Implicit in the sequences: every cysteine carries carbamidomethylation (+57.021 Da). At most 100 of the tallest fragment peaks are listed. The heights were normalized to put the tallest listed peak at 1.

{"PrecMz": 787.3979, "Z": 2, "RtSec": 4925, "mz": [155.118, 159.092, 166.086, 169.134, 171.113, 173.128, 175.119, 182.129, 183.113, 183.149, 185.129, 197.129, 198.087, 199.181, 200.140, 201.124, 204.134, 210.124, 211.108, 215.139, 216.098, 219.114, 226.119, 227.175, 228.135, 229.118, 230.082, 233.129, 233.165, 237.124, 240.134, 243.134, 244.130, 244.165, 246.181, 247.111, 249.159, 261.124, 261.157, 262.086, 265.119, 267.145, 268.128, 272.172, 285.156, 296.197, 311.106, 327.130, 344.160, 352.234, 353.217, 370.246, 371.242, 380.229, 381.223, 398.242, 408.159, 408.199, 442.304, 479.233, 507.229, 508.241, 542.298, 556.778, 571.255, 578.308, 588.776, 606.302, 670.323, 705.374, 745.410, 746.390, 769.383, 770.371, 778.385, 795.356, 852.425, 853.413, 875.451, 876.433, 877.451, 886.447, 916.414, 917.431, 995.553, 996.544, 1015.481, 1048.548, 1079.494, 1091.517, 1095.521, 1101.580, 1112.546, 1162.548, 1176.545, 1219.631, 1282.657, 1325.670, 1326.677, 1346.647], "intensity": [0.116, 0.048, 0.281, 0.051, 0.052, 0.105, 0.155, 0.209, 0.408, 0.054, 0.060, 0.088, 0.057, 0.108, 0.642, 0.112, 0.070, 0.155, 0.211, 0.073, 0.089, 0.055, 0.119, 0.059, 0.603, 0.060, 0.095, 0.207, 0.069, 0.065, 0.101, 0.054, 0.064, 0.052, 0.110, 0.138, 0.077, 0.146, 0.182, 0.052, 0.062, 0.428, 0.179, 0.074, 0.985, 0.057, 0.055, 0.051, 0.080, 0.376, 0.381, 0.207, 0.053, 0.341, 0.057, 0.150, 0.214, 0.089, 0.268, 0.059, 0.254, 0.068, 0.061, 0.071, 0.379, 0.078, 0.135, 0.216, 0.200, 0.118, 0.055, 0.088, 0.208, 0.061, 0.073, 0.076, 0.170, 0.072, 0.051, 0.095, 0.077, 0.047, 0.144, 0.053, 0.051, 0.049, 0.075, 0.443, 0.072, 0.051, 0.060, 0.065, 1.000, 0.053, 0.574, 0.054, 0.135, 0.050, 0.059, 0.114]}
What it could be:
  QVGIPYM[Oxidation]VVYM[Oxidation]NK	near certain
Formula: C71H112N16O20S2
Monoisotopic mass: 1572.7680 Da
Bonds covered: 7 of 12
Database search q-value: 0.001
Neutral mass: 1572.781 Da
Order not shown by the fragments: Q1-V2, Y6-V8, Y10-M11, N12-K13
Fragment ions: 1112.546 -> y9-CH4SO | 285.156 -> b3 | 200.140 -> a2 | 228.135 -> b2 | 1176.545 -> y9 | 267.145 -> b3-H2O | 571.255 -> y4 | 380.229 -> b4-H2O | 507.229 -> internal-PYM[Oxidation]V | 408.159 -> internal-PYM[Oxidation] | 211.108 -> b2-NH3 | 370.246 -> a4 | 670.323 -> y5 | 261.157 -> y2 | 268.128 -> b3-NH3 | 852.425 -> y7-CH4SO | 210.124 -> b2-H2O | 398.242 -> b4 | 1282.657 -> y11-CH4SO | 588.776 -> y9++ | 1346.647 -> y11 | 778.385 -> parent-H2O++ | 1079.494 -> y8 | 556.778 -> y9-CH4SO++ | 244.130 -> y2-NH3 | 886.447 -> b8-H2O

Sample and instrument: The digestion used trypsin. The instrument was Q Exactive.